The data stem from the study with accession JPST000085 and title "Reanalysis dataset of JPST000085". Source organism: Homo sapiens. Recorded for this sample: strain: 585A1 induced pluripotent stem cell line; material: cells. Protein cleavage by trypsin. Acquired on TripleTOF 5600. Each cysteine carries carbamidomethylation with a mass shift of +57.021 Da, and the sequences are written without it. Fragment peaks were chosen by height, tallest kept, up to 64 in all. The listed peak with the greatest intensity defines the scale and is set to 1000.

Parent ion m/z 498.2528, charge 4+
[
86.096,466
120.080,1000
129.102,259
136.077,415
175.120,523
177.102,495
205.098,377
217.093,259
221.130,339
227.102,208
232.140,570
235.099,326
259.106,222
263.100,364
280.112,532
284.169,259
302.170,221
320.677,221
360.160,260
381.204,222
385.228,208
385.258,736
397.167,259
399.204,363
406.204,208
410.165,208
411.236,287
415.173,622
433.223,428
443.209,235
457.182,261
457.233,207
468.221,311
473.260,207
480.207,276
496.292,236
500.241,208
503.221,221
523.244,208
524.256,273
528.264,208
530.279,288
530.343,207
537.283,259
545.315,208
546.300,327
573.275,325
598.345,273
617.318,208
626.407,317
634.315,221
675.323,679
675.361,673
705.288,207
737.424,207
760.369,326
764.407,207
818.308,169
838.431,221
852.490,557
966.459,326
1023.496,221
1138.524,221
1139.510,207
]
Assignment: RFEIEYQGDPELQPIR
Match confidence: confident, 99%
Modifications: none | Calculated monoisotopic mass: 1988.9956 Da | Protein: Sphingomyelin phosphodiesterase 4 (SMPD4, Q9NXE4) | Protein's organism: Homo sapiens | Observed mass: 1988.982 Da | Residues whose order the peaks leave open: R1-E3, Y6-Q7, P10-E11, L12-Q13, P14-I15
Fragment annotation: y1 (175.120), y3 (385.258), y5 (626.407), y7 (852.490), b3 (433.223), b4 (546.300), b5 (675.361), b7 (966.459), b8 (1023.496), b9 (1138.524), y4-NH3 (496.292), y6-H2O (737.424), imm L/I (86.096), imm F (120.080), imm Y (136.077)